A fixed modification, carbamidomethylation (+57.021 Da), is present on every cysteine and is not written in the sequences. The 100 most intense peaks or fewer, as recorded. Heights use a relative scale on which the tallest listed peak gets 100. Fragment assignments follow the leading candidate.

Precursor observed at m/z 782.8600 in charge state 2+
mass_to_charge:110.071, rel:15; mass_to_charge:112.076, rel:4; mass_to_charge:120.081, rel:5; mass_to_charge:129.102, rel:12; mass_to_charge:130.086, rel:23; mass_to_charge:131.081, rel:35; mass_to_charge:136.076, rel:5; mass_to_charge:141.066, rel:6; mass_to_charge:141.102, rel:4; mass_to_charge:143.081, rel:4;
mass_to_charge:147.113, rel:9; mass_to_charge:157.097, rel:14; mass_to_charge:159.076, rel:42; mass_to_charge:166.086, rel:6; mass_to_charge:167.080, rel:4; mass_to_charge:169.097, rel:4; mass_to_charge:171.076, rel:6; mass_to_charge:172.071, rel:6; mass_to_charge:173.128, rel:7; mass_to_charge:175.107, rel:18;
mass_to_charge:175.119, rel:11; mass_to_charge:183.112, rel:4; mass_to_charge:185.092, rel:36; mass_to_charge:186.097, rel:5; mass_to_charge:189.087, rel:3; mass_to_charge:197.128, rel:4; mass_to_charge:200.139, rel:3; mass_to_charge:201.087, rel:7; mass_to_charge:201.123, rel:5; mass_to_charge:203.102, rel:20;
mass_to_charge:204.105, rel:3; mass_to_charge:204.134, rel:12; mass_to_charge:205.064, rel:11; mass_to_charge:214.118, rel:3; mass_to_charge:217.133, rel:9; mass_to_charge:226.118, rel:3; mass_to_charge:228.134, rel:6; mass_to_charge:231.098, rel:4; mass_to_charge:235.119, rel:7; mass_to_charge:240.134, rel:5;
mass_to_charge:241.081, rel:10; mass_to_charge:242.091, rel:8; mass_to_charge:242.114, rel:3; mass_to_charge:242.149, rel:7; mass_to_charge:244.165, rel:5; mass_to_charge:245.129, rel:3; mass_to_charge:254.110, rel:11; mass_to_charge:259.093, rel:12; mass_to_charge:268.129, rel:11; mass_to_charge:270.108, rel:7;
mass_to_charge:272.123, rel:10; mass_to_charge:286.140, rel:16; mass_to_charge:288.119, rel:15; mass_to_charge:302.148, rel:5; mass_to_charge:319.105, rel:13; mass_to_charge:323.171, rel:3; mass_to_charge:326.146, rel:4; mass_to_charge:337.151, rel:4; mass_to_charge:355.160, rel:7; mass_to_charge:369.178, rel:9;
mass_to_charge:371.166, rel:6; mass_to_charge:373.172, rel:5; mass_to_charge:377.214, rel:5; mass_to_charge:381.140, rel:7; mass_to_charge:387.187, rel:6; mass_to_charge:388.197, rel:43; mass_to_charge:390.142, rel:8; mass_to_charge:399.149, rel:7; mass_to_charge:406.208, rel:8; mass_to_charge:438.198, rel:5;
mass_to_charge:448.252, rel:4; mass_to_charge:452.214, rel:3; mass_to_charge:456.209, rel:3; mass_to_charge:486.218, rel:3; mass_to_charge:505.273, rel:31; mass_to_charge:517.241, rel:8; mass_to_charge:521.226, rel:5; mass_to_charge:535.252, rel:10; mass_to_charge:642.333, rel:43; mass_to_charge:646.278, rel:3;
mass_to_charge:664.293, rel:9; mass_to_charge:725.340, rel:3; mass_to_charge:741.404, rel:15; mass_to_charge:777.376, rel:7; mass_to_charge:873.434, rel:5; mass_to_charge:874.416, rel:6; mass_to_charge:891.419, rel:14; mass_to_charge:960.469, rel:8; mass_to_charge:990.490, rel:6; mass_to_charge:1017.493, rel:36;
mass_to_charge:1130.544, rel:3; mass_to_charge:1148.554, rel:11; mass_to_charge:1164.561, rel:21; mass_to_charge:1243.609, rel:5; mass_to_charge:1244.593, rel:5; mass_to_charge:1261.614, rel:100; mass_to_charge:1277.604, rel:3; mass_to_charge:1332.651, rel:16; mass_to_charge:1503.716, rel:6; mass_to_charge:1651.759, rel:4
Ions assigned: 147.113 [y1 +K], 204.134 [y2 +G], 406.208 [y3 +W(+15.99)], 535.252 [y4 +E], 664.293 [y5 +E], 777.376 [y6 +L], 891.419 [y7 +N], 990.490 [y8 +V], 1148.554 [y10 +GT], 1277.604 [y11 +E], 159.076 [b2 +SA], 288.119 [b3 +E], 129.102 [y1-H2O], 130.086 [y1-NH3], 388.197 [y3-H2O], 517.241 [y4-H2O], 646.278 [y5-H2O], 1130.544 [y10-H2O], 141.066 [b2-H2O], 270.108 [b3-H2O], 399.149 [b4-H2O], 131.081 [a2], 387.187 [internal-EGTV], 486.218 [internal-NLEE]
Sequences that fit:
1. SAEEGTVNLEEW(+15.99)GK	90%
Mods: oxidation on W12 | Molecular formula: C66H101N17O27 | Precursor mass error: +0.1 ppm | Protein match: dynamin GTPase (LOC118263432, A0A9R0EG56) | Observed mass: 1563.705 Da | Order taken from the database: S1-A2, G5-T6

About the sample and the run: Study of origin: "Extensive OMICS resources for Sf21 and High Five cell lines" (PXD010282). Species listed for the study: Spodoptera frugiperda and Trichoplusia ni. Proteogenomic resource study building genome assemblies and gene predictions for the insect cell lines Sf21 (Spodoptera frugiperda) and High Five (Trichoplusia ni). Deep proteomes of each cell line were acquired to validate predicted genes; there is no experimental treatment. Sample details: strain: Sf21; material: cells; extract: tryptic peptides, high pH reversed-phase prefractionated; method: MaxQuant Andromeda peak list, HCD FTMS. Proteolysis was carried out with trypsin. These are deconvoluted peaks, so an ion of higher charge, the precursor included, can appear at its 1+ m/z.